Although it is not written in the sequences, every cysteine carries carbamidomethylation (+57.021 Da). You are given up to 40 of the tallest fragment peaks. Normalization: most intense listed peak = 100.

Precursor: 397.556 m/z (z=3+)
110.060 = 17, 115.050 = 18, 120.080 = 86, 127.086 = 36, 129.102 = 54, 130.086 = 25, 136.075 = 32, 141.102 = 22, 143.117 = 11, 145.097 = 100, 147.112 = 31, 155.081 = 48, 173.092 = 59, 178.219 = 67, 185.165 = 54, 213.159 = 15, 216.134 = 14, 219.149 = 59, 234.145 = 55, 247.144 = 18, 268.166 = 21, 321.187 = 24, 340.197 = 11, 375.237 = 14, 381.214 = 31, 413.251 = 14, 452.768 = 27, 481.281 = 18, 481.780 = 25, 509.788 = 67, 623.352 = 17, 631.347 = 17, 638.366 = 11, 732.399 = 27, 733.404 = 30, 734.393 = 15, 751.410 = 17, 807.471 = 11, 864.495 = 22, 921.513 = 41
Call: ATPGLQK(gg)FSK, 0.99
Modified residues: a diglycine remnant of ubiquitin on K7; Chemical formula: C53H87N15O16; Explained intensity: 58%; Backbone bonds with an ion: 8 of 9; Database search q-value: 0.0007; From protein: Nuclear pore complex protein Nup107 (NUP107, P57740); Location: 195-204; Organism: Homo sapiens; Precursor neutral mass: 1189.646 Da; Order not fixed by the main ion series: A1-T2
Fragment assignments:
| m/z | ion |
|---|---|
| 147.112 | y1 +K |
| 234.145 | y2 +S |
| 381.214 | y3 +F |
| 623.352 | y4 +K(gg) |
| 751.410 | y5 +Q |
| 864.495 | y6 +L |
| 921.513 | y7 +G |
| 509.788 | y8^2+ +P |
| 340.197 | y8^3+ |
| 173.092 | b2 +AT |
| 129.102 | y1-H2O |
| 130.086 | y1-NH3 |
| 216.134 | y2-H2O |
| 733.404 | y5-H2O |
| 155.081 | b2-H2O |
| 145.097 | a2 |
| 268.166 | PGL internal |
| 638.366 | PGLQK(gg) internal |
| 120.080 | imm F |

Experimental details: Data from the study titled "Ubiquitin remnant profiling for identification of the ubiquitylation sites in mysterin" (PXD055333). Origin (species): Homo sapiens. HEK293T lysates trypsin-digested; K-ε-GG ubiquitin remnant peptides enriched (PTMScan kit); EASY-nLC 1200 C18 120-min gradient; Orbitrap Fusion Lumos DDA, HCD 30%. Sample details: strain: HEK293T; material: cells; extract: K-ε-GG ubiquitin remnant peptide enrichment. The sample was digested using trypsin. MS instrument: Orbitrap Fusion Lumos | fragmentation: HCD.